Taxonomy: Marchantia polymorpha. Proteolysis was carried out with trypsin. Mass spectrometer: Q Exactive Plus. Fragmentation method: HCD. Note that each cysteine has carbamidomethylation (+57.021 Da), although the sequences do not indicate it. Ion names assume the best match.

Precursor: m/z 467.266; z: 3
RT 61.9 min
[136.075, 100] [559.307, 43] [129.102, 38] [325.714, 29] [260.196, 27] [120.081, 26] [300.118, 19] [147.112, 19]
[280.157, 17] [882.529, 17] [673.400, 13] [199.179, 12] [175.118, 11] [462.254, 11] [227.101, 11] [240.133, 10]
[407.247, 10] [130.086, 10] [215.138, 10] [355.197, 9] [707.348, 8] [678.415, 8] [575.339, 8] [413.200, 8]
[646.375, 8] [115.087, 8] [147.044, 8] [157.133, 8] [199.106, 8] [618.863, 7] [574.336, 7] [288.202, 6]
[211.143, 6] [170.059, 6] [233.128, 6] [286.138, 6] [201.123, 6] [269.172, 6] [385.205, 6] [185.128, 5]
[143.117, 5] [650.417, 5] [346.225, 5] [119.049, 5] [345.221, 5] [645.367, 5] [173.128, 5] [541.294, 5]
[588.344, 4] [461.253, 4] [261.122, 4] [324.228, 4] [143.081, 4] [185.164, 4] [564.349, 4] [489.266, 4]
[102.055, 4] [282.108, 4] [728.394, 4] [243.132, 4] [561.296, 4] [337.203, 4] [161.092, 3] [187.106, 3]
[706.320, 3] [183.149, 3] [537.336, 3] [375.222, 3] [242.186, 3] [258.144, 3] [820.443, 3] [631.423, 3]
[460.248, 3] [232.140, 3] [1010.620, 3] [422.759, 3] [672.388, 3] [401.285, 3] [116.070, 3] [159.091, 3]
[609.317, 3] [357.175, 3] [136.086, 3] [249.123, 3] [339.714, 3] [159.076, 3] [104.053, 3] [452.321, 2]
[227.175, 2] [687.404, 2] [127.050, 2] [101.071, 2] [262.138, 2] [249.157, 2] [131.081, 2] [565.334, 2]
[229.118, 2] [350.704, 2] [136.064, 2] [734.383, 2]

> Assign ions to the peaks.
147.112: y1 +K | 260.196: y2 +L | 375.222: y3 +D | 462.254: y4 +S | 559.307: y5 +P | 280.157: y5^2 | 672.388: y6 +L | 882.529: y8 +PL | 1010.620: y9 +K | 618.863: y11^2 +PE | 261.122: b2 +YP | 728.394: b6 | 129.102: y1-H2O | 130.086: y1-NH3 | 242.186: y2-H2O | 541.294: y5-H2O | 461.253: b8-NH3^2 | 233.128: a2 | 282.108: PSD-H2O internal | 300.118: PSD internal | 324.228: PLL internal | 355.197: PEK internal | 413.200: LPSD internal | 452.321: KPLL internal | 565.334: PEKPL internal | 678.415: PEKPLL internal | 102.055: imm E | 136.075: imm Y

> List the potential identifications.
YPEKPLLPSDLK
Chance of being right: 99%
Not ruled out: none found

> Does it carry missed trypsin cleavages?
The peptide contains none.

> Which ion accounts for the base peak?
The peak at m/z 136.075 is assigned to imm Y, which represents the immonium ion of tyrosine.

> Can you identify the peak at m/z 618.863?
m/z 618.863 is assigned as y11^2, that is, the last 11 residues (PEKPLLPSDLK), charge 2+.

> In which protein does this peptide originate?
glutathione transferase (AXG93_4874s1100, A0A176WF49), residues 92 to 103.